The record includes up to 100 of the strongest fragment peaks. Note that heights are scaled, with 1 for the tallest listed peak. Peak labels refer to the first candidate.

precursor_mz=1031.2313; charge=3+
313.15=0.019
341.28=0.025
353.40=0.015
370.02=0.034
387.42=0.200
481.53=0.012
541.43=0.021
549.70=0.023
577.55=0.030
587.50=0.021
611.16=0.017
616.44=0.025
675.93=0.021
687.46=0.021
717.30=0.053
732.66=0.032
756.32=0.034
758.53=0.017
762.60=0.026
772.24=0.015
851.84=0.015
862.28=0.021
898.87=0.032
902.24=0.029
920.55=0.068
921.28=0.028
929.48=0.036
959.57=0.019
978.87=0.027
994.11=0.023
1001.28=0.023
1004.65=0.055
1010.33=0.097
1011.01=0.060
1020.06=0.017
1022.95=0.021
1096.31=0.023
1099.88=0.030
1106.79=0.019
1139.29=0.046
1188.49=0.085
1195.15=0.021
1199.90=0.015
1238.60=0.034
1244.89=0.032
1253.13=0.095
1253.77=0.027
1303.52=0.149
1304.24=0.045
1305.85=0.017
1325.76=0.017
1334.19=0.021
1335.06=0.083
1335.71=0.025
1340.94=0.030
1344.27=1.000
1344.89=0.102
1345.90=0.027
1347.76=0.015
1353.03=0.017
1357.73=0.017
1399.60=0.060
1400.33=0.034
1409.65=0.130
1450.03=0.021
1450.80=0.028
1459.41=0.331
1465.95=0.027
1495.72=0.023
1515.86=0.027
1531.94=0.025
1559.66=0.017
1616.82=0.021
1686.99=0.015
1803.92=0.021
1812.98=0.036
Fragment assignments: y3 +LVR (387.42), y23++ (1188.49), y24++ +T (1238.60), b3 +(carb)-IAI (341.28), b6 +FGA (616.44), b7 +T (717.30), b19++ (929.48), b23++ (1139.29), b25++ +EV (1253.13), b26++ +T (1303.52), b28++ +VL (1409.65), b29++ +V (1459.41), y14-NH3 (1515.86), b8-H2O (756.32), b19-H2O++ (920.55), b27-H2O++ (1344.27)
Best candidate: (carb)-IAIFGATGQTGLTTLAQAVQAGYEVTVLVR
Assignment confidence: long shot
Measured neutral mass: 3090.672 Da

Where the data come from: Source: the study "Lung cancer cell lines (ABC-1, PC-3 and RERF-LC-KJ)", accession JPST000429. The sample under study is from Homo sapiens. Conditions of this sample: strain: PC-3; material: cells; health: lung adenocarcinoma. The digest was prepared with trypsin. The instrument was LTQ Orbitrap, and the fragmentation method was CID. The fragment scans are low resolution (about ±0.5 m/z).